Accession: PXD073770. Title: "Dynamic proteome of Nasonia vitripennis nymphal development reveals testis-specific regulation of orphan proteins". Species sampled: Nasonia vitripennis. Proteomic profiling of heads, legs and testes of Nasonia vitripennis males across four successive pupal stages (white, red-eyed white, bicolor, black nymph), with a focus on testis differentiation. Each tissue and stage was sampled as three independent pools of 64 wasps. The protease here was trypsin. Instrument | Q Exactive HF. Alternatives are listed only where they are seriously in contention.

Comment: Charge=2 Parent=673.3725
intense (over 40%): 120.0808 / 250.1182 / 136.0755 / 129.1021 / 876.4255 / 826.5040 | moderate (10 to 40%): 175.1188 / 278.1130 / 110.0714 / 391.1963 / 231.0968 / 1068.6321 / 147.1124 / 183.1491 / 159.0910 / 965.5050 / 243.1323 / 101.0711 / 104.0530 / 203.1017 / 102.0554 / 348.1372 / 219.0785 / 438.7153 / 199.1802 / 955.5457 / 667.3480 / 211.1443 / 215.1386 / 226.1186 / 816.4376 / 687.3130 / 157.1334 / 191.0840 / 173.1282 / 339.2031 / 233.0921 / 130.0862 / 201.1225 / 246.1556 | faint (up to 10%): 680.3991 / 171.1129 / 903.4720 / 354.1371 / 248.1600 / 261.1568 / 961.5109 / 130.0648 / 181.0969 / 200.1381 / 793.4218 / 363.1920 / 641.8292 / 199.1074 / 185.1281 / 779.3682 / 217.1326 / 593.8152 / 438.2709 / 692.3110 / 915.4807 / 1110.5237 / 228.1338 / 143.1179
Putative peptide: NYLEPQLVLEK
Reliability: fairly confident
Calculated mass: 1344.7289 Da
Explained intensity: 36%
Backbone bonds with an ion: 4 of 10
From protein: Periodic tryptophan protein 1 homolog (100114956, A0A7M7G175)
Position in protein: 399-409
Observed mass: 1344.730 Da
Interpreted peaks: Imm-Q (101.0711), Imm-E (102.0554), y1-H2O (129.1021), y1-NH3 (130.0862), Imm-Y (136.0755), y1 (147.1124), a2 (250.1182), b2 (278.1130), internal PQL (339.2031), b3 (391.1963), internal PQLV (438.2709), internal PQLVLE (680.3991), y7 (826.5040), y8 (955.5457), y9 (1068.6321)